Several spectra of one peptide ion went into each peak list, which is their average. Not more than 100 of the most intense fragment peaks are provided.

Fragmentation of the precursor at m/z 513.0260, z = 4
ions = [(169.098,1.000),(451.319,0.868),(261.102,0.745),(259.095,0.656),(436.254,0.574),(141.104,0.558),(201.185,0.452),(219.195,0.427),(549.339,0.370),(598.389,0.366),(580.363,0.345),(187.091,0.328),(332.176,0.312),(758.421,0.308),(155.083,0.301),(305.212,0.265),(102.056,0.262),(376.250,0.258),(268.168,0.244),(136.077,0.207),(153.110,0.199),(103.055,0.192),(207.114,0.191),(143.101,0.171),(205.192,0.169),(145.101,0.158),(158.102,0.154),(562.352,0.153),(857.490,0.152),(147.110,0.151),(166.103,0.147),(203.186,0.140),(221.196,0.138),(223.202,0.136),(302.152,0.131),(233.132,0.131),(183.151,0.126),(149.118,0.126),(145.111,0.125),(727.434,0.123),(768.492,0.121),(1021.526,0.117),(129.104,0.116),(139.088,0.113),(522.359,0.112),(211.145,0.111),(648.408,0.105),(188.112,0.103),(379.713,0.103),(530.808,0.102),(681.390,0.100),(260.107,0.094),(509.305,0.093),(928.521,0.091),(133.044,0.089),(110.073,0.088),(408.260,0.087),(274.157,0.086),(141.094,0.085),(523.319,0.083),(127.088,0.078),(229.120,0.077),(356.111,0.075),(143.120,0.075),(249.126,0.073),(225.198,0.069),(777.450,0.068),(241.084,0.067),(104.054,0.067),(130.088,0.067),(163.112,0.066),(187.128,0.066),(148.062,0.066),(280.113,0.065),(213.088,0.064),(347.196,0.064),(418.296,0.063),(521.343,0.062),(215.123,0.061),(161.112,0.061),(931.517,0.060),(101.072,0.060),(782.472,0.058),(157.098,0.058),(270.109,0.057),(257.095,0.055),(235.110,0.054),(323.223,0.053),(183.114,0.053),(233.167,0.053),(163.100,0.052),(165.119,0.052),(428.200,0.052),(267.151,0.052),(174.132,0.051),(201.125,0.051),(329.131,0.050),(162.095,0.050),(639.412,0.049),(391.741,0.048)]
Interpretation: [iTRAQ8plex]-MLVEEDPGFFEK[iTRAQ8plex] (99%)
Intensity explained: 22%
Bonds covered: 9 of 11
From protein: Carbonic anhydrase 2 (can, P61517)
Residues: 17-28
Fragment ions: {"451.319": "y(1) +K[iTRAQ8plex]", "580.363": "y(2) +E", "727.434": "y(3) +F", "931.517": "y(5) +GF", "436.254": "b(1) +[iTRAQ8plex]-M", "549.339": "b(2) +L", "648.408": "b(3) +V", "777.450": "b(4) +E", "1021.526": "b(6) +ED", "562.352": "y(2)-18", "408.260": "a(1)", "521.343": "a(2)", "102.056": "E immonium", "104.054": "M immonium", "305.212": "tag ion"}

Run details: Organism of origin: Escherichia coli. Precursor fragmentation: HCD.